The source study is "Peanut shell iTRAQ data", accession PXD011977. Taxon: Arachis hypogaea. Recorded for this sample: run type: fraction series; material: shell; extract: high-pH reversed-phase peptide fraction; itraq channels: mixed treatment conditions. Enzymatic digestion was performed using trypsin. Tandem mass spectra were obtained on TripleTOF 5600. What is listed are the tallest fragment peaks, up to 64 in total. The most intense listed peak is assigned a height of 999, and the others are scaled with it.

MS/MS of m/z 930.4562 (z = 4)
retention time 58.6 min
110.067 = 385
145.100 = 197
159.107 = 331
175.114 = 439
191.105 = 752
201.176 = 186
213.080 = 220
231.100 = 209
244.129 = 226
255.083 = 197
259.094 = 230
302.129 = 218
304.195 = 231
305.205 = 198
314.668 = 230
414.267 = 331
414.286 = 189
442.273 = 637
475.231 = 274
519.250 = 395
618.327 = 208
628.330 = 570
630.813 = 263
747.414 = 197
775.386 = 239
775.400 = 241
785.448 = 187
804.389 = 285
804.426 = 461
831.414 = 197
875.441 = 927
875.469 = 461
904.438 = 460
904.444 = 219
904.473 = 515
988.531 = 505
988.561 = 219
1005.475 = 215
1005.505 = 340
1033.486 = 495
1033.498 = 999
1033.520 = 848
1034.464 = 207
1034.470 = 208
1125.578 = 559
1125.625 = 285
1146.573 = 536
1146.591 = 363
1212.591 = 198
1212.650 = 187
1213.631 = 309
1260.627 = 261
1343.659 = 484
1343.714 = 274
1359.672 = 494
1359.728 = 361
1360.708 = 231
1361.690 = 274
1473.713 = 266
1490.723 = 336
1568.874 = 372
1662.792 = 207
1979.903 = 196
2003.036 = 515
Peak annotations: y4 at 519.250; y5 +V at 618.327; y6 +W at 804.389; y7 +A at 875.441; y8 +L at 988.531; y9 +H at 1125.578; y10 +S at 1212.591; y11 +F at 1359.672; y18 at 2003.036; y24(2+) at 1343.714; b1 +(itraq8)-H at 442.273; b3 +GE at 628.330; b3(2+) at 314.668; b4 +F at 775.400; b5 +E at 904.444; b6 +E at 1033.486; b7 +L at 1146.573; b8 +N at 1260.627; b8(2+) at 630.813; b9 +T at 1361.690; b10 +E at 1490.723; b9-H2O at 1343.659; a4 at 747.414; TE internal at 231.100; GVS internal at 244.129; EE internal at 259.094
Interpretation: (itraq8)-HGEFEELNTEILGVSVDSVFSHLAWVQTDR [confident]
PTMs: an iTRAQ 8-plex tag on the N-terminus; Precursor mass error: -16.8 ppm; Explained intensity: 44%; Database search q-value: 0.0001; Neutral mass: 3717.796 Da